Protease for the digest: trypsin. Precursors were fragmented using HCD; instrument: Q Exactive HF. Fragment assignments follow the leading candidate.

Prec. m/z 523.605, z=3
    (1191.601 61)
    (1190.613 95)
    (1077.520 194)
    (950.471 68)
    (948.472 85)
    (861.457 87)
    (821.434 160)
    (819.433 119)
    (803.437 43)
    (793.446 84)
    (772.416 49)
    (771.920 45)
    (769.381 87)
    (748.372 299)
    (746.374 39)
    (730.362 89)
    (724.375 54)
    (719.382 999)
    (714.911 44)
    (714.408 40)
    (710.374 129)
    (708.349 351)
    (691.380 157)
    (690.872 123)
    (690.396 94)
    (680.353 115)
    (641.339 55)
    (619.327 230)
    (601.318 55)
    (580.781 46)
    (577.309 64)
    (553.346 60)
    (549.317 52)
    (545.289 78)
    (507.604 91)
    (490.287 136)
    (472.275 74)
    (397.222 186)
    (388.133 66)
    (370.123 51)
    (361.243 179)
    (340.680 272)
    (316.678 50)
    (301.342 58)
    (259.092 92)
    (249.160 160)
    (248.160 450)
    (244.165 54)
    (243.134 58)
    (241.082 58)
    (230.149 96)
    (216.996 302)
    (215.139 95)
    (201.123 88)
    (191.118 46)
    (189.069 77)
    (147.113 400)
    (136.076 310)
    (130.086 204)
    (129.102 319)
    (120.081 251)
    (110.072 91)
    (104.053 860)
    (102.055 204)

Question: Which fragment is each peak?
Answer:
| m/z | ion |
|---|---|
| 147.113 | y1 |
| 248.160 | y2 |
| 361.243 | y3 |
| 490.287 | y4 |
| 619.327 | y5 |
| 748.372 | y6 |
| 861.457 | y7 |
| 641.339 | y10^2 |
| 690.872 | y11^2 |
| 719.382 | y12^2 |
| 189.069 | b2 |
| 545.289 | b5 |
| 708.349 | b6 |
| 821.434 | b7 |
| 950.471 | b8 |
| 129.102 | y1-18 |
| 130.086 | y1-17 |
| 230.149 | y2-18 |
| 472.275 | y4-18 |
| 601.318 | y5-18 |
| 730.362 | y6-18 |
| 710.374 | y12-18^2 |
| 680.353 | a6 |
| 215.139 | int. LT |
| 241.082 | int. EE-18 |
| 243.134 | int. LE |
| 259.092 | int. EE |
| 370.123 | int. EEE-18 |
| 388.133 | int. EEE |
| 102.055 | imm. E |
| 104.053 | imm. M |
| 136.076 | imm. Y |
| 691.380 | y11^2 M+1 |

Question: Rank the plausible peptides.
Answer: MGVRTYLEEELTK
Estimated confidence: 99%
Alternative assignments: none

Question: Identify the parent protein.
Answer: Inositol-trisphosphate 3-kinase A (Itpka, Q8R071), residues 263 to 275; it is shared, with other genes numbering 1.

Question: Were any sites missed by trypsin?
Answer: 1, namely after R4.